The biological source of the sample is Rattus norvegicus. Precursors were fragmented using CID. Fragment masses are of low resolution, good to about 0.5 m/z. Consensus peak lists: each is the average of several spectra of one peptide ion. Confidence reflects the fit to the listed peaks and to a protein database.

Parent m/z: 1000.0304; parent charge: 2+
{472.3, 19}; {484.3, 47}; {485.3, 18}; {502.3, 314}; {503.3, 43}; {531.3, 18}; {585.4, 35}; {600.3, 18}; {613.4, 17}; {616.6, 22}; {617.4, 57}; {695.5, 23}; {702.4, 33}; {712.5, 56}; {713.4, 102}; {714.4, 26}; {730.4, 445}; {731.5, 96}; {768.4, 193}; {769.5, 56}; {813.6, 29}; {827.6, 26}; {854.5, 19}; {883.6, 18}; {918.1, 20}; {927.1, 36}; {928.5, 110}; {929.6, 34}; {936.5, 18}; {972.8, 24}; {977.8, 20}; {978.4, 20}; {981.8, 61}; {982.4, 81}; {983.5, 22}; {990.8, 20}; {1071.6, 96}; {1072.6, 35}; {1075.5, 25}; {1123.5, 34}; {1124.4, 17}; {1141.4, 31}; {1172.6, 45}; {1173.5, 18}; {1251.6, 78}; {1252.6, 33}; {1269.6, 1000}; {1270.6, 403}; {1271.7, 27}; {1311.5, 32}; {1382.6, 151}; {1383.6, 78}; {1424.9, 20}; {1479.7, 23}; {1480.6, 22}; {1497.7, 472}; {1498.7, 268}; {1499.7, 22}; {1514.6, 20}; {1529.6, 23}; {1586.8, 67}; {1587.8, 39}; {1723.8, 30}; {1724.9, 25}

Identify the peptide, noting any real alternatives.
KANVGFLPPFPTLDPEEK (confidence 0.99)

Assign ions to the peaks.
1269.6 -> y11, 1497.7 -> b14, 730.4 -> y6 or b7, 1270.6 -> y11 isotope, 502.3 -> y4, 1498.7 -> b14 isotope, 1382.6 -> y12, 928.5 -> y8, 713.4 -> b7-NH3, 1071.6 -> b10, 1383.6 -> y12 isotope, 1586.8 -> y14, 712.5 -> b7-H2O, 484.3 -> y4-H2O, 1172.6 -> y10, 503.3 -> y4 isotope, 1587.8 -> y14 isotope, 1072.6 -> b10 isotope, 929.6 -> y8 isotope, 702.4 -> a7, 1723.8 -> b16, 827.6 -> b8, 714.4 -> b7-NH3 isotope, 1075.5 -> y9, 1724.9 -> b16 isotope, 1479.7 -> b14-H2O, 1480.6 -> b14-H2O isotope, 1173.5 -> y10 isotope

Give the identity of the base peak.
The signal at m/z 1269.6 corresponds to y11, namely the last 11 residues (PPFPTLDPEEK), charge 1+.